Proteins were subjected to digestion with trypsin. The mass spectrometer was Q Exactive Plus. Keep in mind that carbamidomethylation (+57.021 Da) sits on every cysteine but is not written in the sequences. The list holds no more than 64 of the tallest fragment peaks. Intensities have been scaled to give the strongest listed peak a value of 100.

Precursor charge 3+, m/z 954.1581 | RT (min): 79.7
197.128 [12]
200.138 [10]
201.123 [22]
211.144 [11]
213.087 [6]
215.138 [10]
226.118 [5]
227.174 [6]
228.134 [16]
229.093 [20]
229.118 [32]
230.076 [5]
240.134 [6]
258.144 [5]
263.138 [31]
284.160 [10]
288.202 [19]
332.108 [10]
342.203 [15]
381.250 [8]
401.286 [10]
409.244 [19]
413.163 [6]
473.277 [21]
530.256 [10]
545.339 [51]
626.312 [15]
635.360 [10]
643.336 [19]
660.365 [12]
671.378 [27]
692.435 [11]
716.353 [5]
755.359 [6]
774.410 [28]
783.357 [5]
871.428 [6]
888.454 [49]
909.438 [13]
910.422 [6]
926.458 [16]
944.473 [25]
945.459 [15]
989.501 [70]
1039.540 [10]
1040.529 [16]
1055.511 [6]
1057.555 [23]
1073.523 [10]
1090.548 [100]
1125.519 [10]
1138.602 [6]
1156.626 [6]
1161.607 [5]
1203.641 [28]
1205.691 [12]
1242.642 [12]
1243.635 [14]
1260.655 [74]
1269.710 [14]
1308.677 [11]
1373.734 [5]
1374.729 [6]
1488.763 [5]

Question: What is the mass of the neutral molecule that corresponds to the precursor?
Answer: 2859.452 Da, the result of (m/z minus 1.00728) times 3.

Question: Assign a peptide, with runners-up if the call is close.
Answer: TSLNNIETAIVESDLGLTTNNDGSIIR [99%]

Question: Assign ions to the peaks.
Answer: 288.20: y2 +IR | 401.29: y3 +I | 545.34: y5 +GS | 660.37: y6 +D | 774.41: y7 +N | 888.45: y8 +N | 989.50: y9 +T | 1090.55: y10 +T | 1203.64: y11 +L | 1260.66: y12 +G | 1373.73: y13 +L | 1488.76: y14 +D | 530.26: b5 | 643.34: b6 +I | 944.47: b9 +ETA | 1057.56: b10 +I | 1156.63: b11 +V | 871.43: y8-NH3 | 1073.52: y10-NH3 | 1242.64: y12-H2O | 1243.64: y12-NH3 | 284.16: b3-H2O | 626.31: b6-NH3 | 755.36: b7-NH3 | 926.46: b9-H2O | 1039.54: b10-H2O | 1040.53: b10-NH3 | 1138.60: b11-H2O | 197.13: int LT-H2O | 200.14: int LN-CO | 201.12: int SL | 215.14: int LT | 227.17: int II | 228.13: int LN | 229.09: int NN | 229.12: int VE | 230.08: int ND | 240.13: int GSI-H2O | 258.14: int GSI | 332.11: int ESD | 342.20: int IVE | 1374.73: y13 M+1

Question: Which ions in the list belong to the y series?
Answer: y2, y3, y5, y6, y7, y8, y9, y10, y11, y12, y13 and y14.

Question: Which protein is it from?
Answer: Ribosome recycling factor domain-containing protein (PTTT1_LOCUS36658, A0A8J9T1D8), residues 113 to 139.

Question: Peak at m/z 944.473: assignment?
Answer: The signal at m/z 944.473 is annotated b9: the first 9 residues (TSLNNIETA), charge 1+.